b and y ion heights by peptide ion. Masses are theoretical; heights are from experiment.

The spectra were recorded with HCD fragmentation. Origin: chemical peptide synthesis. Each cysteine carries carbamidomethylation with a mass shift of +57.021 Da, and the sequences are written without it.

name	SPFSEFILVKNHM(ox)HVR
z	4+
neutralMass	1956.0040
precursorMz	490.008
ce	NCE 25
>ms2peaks
575.319;100% = y9²⁺
591.647;91% = y14³⁺
518.777;61% = y8²⁺
542.624;45% = y13³⁺
695.304;33% = b6
469.243;30% = y7²⁺
185.092;26% = b2
383.882;23% = y9³⁺
631.861;22% = y10²⁺
705.395;22% = y11²⁺
813.433;20% = y13²⁺
623.998;20% = y15³⁺
769.917;15% = y12²⁺
808.388;14% = b7
470.599;12% = y11³⁺
405.195;8% = y6²⁺
279.644;8% = y4²⁺
346.187;8% = y8³⁺
548.235;8% = b5
411.246;8% = y3
332.160;5% = b3
421.577;5% = y10³⁺
809.384;4% = y6
175.119;3% = y1
558.282;2% = y4
274.187;2% = y2

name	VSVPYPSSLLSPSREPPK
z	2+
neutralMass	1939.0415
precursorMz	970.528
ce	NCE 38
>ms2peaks
1394.764;100% = y13
897.475;79% = b17²⁺
897.479;79% = y8
810.447;71% = y7
697.886;48% = y13²⁺
1010.563;46% = y9
341.218;42% = y3
1297.711;27% = y12
187.108;26% = b2
1210.679;24% = y11
1123.647;21% = y10
244.166;20% = y2
147.113;17% = y1
827.944;8% = y15²⁺
1654.880;7% = y15
1557.827;6% = y14
779.417;5% = y14²⁺

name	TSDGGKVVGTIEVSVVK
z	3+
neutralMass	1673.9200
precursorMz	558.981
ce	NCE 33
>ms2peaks
660.393;100% = y6
931.546;72% = y9
189.087;67% = b2
1030.614;61% = y10
531.350;50% = y5
147.113;46% = y1
246.181;46% = y2
432.282;41% = y4
743.927;34% = y15²⁺
773.477;33% = y7
645.320;28% = b7
1129.683;25% = y11
787.443;22% = y16²⁺
902.458;22% = b10
801.410;19% = b9
686.414;18% = y14²⁺
546.252;15% = b6
874.524;13% = y8
345.250;9% = y3
304.114;8% = b3
401.209;4% = b9²⁺
387.242;4% = y7²⁺
173.128;4% = y3²⁺
418.157;2% = b5

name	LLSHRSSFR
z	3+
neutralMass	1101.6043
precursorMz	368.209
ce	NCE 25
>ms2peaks
438.725;100% = y7²⁺
495.267;62% = y8²⁺
395.209;4% = y6²⁺
227.175;3% = b2
175.119;2% = y1
326.680;1% = y5²⁺
409.219;1% = y3
322.187;1% = y2
314.207;1% = b3
652.353;1% = y5
304.187;1% = b5²⁺

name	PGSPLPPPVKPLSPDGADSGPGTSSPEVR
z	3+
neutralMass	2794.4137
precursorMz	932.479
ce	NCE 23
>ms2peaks
1172.593;100% = y24²⁺
452.250;65% = b5
242.114;21% = b3
929.469;20% = y9
764.847;20% = y16²⁺
861.957;18% = b18²⁺
1124.066;16% = y23²⁺
1073.522;15% = y11
913.432;14% = y19²⁺
986.490;11% = y10
549.303;11% = b6
465.238;9% = y9²⁺
740.414;9% = b15²⁺
1277.661;9% = y26²⁺
933.983;9% = b20²⁺
274.187;8% = y2
1316.608;8% = y14
905.473;7% = b19²⁺
1188.549;7% = y12
339.166;7% = b4
1075.540;7% = y22²⁺
674.347;7% = y6
808.363;6% = y17²⁺
493.749;6% = y10²⁺
175.119;5% = y1
970.572;5% = b10
500.283;5% = y4
977.479;5% = y20²⁺
1528.687;4% = y16
587.315;4% = y5
1267.741;4% = b13
832.416;4% = y8
155.081;3% = b2
1261.624;3% = b27²⁺
1061.544;3% = b23²⁺
634.374;2% = b13²⁺
775.394;2% = y7
537.265;2% = y11²⁺

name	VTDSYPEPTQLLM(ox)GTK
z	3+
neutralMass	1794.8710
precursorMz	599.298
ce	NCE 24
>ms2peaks
201.123;100% = b2
566.246;61% = b5
502.776;58% = y9²⁺
615.824;49% = y11²⁺
792.341;49% = b7
565.301;25% = y5
1004.544;23% = y9
678.385;22% = y6
806.444;21% = y7
663.298;15% = b6
403.182;12% = b4
452.217;8% = y4
697.355;7% = y12²⁺
316.150;7% = b3
1230.640;6% = y11
147.113;6% = y1
1118.500;5% = b10
740.871;5% = y13²⁺

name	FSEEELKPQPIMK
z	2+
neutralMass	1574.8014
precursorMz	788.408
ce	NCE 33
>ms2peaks
713.401;100% = y6
488.290;86% = y4
147.113;47% = y1
278.153;47% = y2
841.496;37% = y7
954.581;29% = y8
671.358;29% = y11²⁺
714.874;28% = y12²⁺
235.108;24% = b2
735.320;18% = b6
1083.623;18% = y9
364.150;15% = b3
1212.666;12% = y10

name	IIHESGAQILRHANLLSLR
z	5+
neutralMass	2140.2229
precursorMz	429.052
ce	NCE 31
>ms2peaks
375.235;100% = y3
488.319;44% = y4
175.119;26% = y1
596.867;17% = y10²⁺
653.409;15% = y11²⁺
601.403;11% = y5
514.283;9% = b14³⁺
364.234;9% = b3
288.203;8% = y2
678.381;5% = b12²⁺
717.439;5% = y12²⁺
609.851;5% = b11²⁺
540.325;5% = y9²⁺
770.921;5% = b14²⁺
715.446;5% = y6
452.590;4% = b12³⁺
836.426;4% = b8
580.309;4% = b5
593.339;4% = y16³⁺
493.277;4% = b4
475.259;4% = b9²⁺
227.175;3% = b2
781.468;3% = y14²⁺
550.325;3% = y15³⁺
639.026;3% = y17³⁺
708.367;3% = b7
824.984;2% = y15²⁺
476.269;2% = b13³⁺
786.483;2% = y7
637.330;2% = b6
521.314;2% = y14³⁺
923.542;1% = y8
889.505;1% = y16²⁺
188.121;1% = y3²⁺
752.957;1% = y13²⁺
713.899;1% = b13²⁺
244.663;1% = y4²⁺
418.717;1% = b8²⁺
949.510;1% = b9
478.628;1% = y12³⁺
435.942;1% = y11³⁺
182.621;1% = b3²⁺
354.687;1% = b7²⁺
1062.594;1% = b10
247.142;1% = b4²⁺
301.205;1% = y5²⁺

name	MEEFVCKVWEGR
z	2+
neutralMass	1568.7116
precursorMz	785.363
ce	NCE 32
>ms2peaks
934.456;100% = y7
390.133;54% = b3
261.090;52% = b2
1033.525;49% = y8
646.331;41% = y5
547.262;39% = y4
232.140;33% = y2
774.426;30% = y6
655.322;28% = y10²⁺
1180.593;25% = y9
1309.636;23% = y10
537.201;23% = b4
590.800;21% = y9²⁺
361.183;15% = y3
719.843;14% = y11²⁺
1023.464;12% = b8
175.119;12% = y1
467.732;11% = y7²⁺
636.270;8% = b5
517.266;5% = y8²⁺
1438.678;4% = y11

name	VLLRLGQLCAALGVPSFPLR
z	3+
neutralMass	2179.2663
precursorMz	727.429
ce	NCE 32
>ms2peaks
716.409;100% = y6
872.499;50% = y8
358.708;17% = y6²⁺
1195.698;13% = b11
985.583;12% = y9
562.834;10% = b10²⁺
598.353;9% = b11²⁺
893.593;9% = b8
815.477;8% = y7
780.509;8% = b7
619.356;7% = y5
1365.803;6% = b13
527.315;6% = b9²⁺
1056.620;5% = y10
385.256;5% = y3
213.160;4% = b2
1124.661;4% = b10
532.324;3% = y4
1127.657;3% = y11
175.119;3% = y1
1464.872;3% = b14
683.405;2% = b13²⁺
447.300;2% = b8²⁺
1053.624;2% = b9
984.564;2% = y18²⁺
652.450;2% = b6
595.429;1% = b5
654.895;1% = b12²⁺
390.758;1% = b7²⁺
408.242;1% = y7²⁺
1308.782;1% = b12
326.244;1% = b3
528.814;1% = y10²⁺

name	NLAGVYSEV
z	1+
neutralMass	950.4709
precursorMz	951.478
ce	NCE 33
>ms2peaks
228.134;100% = b2
356.193;89% = b4
299.171;42% = b3
455.261;29% = b5
334.161;7% = y3
497.224;5% = y4
247.129;5% = y2
618.325;4% = b6